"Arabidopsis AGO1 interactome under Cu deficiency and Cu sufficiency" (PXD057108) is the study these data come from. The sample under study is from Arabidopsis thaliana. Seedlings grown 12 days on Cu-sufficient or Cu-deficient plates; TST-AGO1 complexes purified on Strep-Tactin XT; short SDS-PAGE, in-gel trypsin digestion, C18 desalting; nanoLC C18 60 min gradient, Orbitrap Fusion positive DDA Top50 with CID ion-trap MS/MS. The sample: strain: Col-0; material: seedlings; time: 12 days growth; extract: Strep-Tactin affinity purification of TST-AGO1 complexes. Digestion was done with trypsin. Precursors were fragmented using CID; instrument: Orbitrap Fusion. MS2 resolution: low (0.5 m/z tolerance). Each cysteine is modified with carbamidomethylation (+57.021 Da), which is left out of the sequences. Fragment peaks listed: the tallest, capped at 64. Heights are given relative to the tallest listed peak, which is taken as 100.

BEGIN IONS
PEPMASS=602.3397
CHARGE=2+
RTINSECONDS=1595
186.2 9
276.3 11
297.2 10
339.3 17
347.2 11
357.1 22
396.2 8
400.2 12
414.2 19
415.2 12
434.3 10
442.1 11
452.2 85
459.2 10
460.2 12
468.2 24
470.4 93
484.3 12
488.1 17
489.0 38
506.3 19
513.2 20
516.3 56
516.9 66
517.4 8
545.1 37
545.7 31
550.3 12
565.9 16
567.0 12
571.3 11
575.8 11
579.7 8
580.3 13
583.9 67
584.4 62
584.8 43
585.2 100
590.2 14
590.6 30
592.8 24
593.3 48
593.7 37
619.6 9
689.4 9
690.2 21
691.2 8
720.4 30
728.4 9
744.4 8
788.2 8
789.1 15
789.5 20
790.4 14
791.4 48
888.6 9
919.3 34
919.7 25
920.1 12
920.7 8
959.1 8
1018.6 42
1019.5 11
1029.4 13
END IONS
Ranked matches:
* GKVQATLTETR | near certain, 99%
Molecular formula: C50H90N16O18
Theoretical neutral mass: 1202.6619 Da
Mass error: +2.4 ppm
Share of listed intensity explained: 26%
Neutral mass: 1202.665 Da
Order taken from the database: G1-K2, T8-E9
Ion assignments: 585.2 b6; 593.3 precursor-H2O^2+; 791.4 y7; 1018.6 y9; 919.3 y8; 720.4 y6; 506.3 y4; 1029.4 b10; 484.3 b5; 460.2 y8^2+; 1019.5 y9 isotope; 276.3 y2; 186.2 b2; 396.2 b4-NH3 or y7^2+